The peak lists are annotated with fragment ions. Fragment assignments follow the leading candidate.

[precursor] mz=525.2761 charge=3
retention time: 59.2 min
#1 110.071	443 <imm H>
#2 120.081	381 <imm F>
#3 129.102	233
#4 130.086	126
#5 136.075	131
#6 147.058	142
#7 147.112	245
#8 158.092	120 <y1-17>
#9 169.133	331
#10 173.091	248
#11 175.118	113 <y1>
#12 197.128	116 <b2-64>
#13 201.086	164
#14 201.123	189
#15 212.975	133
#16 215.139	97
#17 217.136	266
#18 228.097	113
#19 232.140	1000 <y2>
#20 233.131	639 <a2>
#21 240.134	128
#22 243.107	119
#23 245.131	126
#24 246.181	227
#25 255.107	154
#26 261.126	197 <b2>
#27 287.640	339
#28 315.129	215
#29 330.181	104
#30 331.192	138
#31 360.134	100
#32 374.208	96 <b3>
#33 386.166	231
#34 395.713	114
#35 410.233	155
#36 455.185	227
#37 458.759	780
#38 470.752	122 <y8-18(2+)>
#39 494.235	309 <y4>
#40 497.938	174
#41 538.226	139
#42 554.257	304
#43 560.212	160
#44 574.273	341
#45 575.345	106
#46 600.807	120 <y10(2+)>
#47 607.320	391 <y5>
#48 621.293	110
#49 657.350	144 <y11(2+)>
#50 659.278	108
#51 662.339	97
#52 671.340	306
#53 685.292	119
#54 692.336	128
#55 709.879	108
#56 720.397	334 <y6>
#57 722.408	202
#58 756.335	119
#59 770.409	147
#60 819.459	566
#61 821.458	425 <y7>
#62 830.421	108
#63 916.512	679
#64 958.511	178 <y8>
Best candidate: M(ox)LINQHTLLFDGR
Posterior probability: 99%
Alternative assignments: none in contention
PTMs: oxidation on M1 | Calculated monoisotopic mass: 1572.8082 Da | Share of listed intensity explained: 35% | Source protein: Protein-serine/threonine kinase (PDK2, Q29RH8)
Another precursor seems to contribute: AENAC(pam)VPPFTVEVK, 3+, precursor 525.60. Ions: y1 = 147.112, b2 = 201.086, y2 = 246.181, b3 = 315.129, b4 = 386.166, b5 = 560.212, b6 = 659.278, y6 = 722.408, b7 = 756.335, y7 = 819.459, y8 = 916.512

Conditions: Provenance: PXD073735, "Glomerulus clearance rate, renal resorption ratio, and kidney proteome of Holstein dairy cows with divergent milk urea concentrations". Organism of origin: Bos taurus. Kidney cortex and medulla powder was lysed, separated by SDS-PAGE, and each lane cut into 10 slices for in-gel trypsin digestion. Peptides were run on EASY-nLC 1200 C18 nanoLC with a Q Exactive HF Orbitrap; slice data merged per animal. The sample: strain: German Holstein; material: kidney cortex and medulla; medium: total mixed ration, 15% crude protein. enzyme=trypsin. Note that the instrument was Q Exactive HF.